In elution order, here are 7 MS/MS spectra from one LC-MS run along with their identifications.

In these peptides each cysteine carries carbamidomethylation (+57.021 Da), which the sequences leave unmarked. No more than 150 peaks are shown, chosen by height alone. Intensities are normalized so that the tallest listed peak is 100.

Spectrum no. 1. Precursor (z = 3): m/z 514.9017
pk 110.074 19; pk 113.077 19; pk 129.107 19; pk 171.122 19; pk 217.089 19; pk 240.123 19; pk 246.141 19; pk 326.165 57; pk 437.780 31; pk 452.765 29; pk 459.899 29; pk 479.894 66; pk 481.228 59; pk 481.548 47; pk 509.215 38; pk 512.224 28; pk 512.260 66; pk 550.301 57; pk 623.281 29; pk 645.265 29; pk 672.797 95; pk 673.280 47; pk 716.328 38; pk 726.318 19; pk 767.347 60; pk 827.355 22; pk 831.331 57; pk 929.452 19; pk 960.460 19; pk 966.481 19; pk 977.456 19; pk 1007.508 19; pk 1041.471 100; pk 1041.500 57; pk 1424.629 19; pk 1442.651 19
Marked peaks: 645.265 y5, 716.328 y6, 831.331 y7, 1041.471 y9, 672.797 y12++, 512.224 y9-H2O++, 1424.629 y13-NH3, 509.215 parent-NH3+++, 110.074 H immonium
Rank 1: TPSSEPLDADHM[Oxidation]AR
Confidence in the match: 0.90
Lower-ranked matches: none in contention

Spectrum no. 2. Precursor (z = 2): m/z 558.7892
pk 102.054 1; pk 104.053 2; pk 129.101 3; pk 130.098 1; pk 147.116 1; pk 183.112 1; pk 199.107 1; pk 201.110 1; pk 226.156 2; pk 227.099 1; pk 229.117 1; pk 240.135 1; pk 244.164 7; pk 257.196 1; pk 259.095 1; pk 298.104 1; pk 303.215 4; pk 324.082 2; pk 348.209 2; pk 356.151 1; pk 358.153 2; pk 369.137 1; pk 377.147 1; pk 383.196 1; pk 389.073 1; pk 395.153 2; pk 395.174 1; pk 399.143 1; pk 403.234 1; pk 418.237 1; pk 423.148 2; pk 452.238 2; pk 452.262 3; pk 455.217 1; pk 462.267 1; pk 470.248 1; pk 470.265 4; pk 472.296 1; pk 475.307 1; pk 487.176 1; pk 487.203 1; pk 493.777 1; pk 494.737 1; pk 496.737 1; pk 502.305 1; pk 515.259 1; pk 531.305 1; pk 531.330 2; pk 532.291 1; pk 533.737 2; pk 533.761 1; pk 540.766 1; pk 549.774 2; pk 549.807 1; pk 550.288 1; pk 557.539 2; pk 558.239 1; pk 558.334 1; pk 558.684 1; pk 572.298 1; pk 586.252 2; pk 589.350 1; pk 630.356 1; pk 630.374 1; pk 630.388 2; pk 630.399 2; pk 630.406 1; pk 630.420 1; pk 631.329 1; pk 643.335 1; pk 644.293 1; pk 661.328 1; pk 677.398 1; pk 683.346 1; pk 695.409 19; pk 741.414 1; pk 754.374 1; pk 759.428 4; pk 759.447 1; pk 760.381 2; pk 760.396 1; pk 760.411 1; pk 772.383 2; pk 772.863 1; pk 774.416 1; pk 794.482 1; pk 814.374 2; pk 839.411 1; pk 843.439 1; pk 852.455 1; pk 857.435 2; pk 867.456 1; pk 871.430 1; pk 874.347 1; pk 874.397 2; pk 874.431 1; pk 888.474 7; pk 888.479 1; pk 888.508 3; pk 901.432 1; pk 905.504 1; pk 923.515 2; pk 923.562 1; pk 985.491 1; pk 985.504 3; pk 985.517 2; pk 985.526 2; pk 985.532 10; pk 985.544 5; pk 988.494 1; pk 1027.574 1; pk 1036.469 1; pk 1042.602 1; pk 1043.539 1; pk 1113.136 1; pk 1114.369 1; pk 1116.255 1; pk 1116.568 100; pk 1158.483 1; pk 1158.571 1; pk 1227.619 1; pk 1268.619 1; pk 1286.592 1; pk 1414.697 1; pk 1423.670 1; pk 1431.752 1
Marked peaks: 303.215 y2, 418.237 y3, 531.330 y4, 630.388 y5, 759.428 y6, 888.479 y7, 985.532 y8, 586.252 b5, 814.374 b7, 129.101 y1-H2O, 741.414 y6-H2O, 201.110 a2, 549.774 parent-H2O++, 1116.568 parent, 102.054 E immonium, 104.053 M immonium
Rank 1: MPEEVIDRK
Confidence in the match: 0.90
Lower-ranked matches: none in contention

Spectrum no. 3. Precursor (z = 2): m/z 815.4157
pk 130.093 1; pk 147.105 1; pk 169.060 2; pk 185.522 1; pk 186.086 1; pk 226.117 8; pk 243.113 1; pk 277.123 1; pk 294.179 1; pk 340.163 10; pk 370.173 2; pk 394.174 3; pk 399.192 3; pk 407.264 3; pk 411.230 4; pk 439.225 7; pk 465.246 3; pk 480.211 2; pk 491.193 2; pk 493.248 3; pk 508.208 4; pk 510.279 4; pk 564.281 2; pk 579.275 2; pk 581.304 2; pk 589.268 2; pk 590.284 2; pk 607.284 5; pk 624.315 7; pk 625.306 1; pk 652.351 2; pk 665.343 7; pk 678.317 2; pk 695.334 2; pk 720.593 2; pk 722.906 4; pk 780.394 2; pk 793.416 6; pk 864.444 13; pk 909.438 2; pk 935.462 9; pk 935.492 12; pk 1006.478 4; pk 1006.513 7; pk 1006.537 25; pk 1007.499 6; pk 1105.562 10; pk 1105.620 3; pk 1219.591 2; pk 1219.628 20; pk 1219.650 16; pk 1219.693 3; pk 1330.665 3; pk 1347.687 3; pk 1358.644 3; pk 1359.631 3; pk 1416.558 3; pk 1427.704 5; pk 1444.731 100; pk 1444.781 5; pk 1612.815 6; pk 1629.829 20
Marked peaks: 407.264 y3, 665.343 y5, 793.416 y6, 864.444 y7, 935.492 y8, 1006.513 y9, 1219.628 y11, 1347.687 y12, 1444.731 y13, 186.086 b2, 624.315 b6, 695.334 b7, 1330.665 y12-NH3, 1427.704 y13-NH3, 169.060 b2-NH3, 394.174 b4-NH3, 508.208 b5-NH3, 607.284 b6-NH3, 678.317 b7-NH3, 226.117 internal QP, 340.163 internal PQN, 581.304 internal PQNVAA
Rank 1: GQPQNVAAAQEEFLK
Confidence in the match: 0.99
Lower-ranked matches: none in contention

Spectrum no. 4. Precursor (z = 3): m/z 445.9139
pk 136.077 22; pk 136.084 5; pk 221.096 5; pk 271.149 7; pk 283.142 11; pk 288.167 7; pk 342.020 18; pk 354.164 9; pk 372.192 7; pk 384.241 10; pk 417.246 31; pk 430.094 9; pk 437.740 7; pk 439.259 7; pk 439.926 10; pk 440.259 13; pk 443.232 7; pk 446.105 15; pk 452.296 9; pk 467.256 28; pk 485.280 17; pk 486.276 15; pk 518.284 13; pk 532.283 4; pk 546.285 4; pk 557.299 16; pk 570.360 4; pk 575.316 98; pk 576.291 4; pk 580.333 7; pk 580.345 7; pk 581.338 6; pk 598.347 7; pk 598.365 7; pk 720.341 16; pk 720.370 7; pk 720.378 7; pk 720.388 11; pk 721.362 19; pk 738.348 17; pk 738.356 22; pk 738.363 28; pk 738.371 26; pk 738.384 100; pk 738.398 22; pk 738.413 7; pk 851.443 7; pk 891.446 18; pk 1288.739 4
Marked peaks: 417.246 y3, 518.284 y4, 575.316 y5, 738.384 y6, 485.280 b5, 598.347 b6, 557.299 y5-H2O, 720.370 y6-H2O, 721.362 y6-NH3, 532.283 y9-NH3++, 467.256 b5-H2O, 580.345 b6-H2O, 570.360 a6, 136.077 Y immonium
Rank 1: IAAQTIYGTIER
Confidence in the match: 0.90
Lower-ranked matches: none in contention

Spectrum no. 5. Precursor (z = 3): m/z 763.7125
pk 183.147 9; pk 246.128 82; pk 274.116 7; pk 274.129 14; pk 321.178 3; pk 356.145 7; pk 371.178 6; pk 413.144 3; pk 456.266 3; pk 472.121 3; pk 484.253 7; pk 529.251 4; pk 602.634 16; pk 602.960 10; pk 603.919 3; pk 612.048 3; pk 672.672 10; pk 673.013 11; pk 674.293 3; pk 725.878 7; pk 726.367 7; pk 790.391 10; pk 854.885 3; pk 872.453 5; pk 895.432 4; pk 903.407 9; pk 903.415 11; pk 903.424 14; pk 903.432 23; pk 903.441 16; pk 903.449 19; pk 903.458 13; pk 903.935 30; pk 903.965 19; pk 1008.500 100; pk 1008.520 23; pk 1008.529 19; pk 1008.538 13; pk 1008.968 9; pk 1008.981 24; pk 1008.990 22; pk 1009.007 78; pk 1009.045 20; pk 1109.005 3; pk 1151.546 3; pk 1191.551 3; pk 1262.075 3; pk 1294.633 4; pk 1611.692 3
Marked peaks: 725.878 y12++, 790.391 y13++, 903.441 y15++, 1008.500 y17++, 672.672 y17+++, 371.178 b3, 484.253 b4, 872.453 y7-NH3, 246.128 a2, 456.266 a4, 356.145 internal PEE, 673.013 y17+++ isotope, 903.935 y15++ isotope
Rank 1: CIPLPEEPEYATSEQTLRR
Confidence in the match: 0.90
Lower-ranked matches: none in contention

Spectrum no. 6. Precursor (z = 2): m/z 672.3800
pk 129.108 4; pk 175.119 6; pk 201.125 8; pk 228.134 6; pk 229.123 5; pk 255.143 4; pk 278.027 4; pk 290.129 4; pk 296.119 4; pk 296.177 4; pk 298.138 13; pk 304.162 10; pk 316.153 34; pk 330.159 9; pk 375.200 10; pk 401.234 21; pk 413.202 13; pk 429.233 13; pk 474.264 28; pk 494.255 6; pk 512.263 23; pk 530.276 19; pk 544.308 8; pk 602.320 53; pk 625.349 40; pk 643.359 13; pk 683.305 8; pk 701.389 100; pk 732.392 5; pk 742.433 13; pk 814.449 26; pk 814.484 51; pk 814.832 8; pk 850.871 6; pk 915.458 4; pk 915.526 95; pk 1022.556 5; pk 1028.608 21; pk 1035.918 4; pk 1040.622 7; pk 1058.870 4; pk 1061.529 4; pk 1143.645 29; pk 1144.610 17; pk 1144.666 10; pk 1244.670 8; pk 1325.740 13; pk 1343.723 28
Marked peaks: 175.119 y1, 304.162 y2, 375.200 y3, 474.264 y4, 602.320 y5, 701.389 y6, 814.484 y7, 915.526 y8, 1028.608 y9, 1143.645 y10, 1244.670 y11, 201.125 b2, 316.153 b3, 429.233 b4, 530.276 b5, 643.359 b6, 742.433 b7, 298.138 b3-H2O, 512.263 b5-H2O, 625.349 b6-H2O, 228.134 internal VQ
Rank 1: VTDLTIVQVAER
Confidence in the match: 0.99
Lower-ranked matches: none in contention

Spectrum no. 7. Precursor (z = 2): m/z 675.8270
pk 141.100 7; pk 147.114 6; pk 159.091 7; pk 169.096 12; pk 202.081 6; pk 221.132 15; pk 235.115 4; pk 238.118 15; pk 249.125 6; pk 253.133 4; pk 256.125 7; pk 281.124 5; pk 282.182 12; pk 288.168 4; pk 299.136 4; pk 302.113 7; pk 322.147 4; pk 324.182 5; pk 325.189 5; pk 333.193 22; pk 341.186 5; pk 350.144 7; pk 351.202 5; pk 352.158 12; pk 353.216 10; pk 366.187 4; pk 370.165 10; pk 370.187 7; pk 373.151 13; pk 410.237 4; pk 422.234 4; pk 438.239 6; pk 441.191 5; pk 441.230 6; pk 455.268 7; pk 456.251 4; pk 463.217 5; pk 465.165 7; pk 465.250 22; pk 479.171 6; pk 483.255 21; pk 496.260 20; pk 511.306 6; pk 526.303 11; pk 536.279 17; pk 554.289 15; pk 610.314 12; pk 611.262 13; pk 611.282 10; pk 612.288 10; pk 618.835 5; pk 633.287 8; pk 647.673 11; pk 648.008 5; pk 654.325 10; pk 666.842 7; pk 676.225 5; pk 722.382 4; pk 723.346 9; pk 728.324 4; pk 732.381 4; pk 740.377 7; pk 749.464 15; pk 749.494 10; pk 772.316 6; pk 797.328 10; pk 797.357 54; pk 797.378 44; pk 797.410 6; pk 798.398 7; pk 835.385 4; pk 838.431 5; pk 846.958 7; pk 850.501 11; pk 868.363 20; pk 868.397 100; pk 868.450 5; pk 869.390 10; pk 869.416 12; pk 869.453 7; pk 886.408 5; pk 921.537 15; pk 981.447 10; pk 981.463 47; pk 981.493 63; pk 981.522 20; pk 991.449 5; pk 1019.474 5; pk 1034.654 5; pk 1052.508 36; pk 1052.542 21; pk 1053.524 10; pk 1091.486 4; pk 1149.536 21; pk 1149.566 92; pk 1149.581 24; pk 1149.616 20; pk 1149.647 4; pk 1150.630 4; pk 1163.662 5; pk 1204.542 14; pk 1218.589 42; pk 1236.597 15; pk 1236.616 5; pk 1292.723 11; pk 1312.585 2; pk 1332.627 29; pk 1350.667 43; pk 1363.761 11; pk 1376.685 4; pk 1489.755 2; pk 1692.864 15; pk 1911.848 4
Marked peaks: 147.114 y1, 333.193 y2, 496.260 y3, 611.282 y4, 797.357 y5, 868.397 y6, 981.493 y7, 1052.508 y8, 1149.566 y9, 1236.597 y10, 202.081 b3, 299.136 b4, 370.165 b5, 483.255 b6, 554.289 b7, 740.377 b8, 1204.542 b11, 1218.589 y10-H2O, 281.124 b4-H2O, 352.158 b5-H2O, 465.250 b6-H2O, 536.279 b7-H2O, 169.096 internal PA, 282.182 internal PAL, 302.113 internal WD, 353.216 internal PALA, 373.151 internal AWD, 654.325 internal PALAWD, 159.091 W immonium
Rank 1: GGSPALAWDYWK
Confidence in the match: 0.99
Lower-ranked matches: none in contention

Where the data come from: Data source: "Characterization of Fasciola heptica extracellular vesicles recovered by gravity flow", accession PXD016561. Organism(s): Fasciola hepatica. Recorded for this sample: material: extracellular vesicles from excretory-secretory products; time: adult stage, 5 h culture; extract: gravity flow dialysis isolation. Cleavage enzyme: trypsin.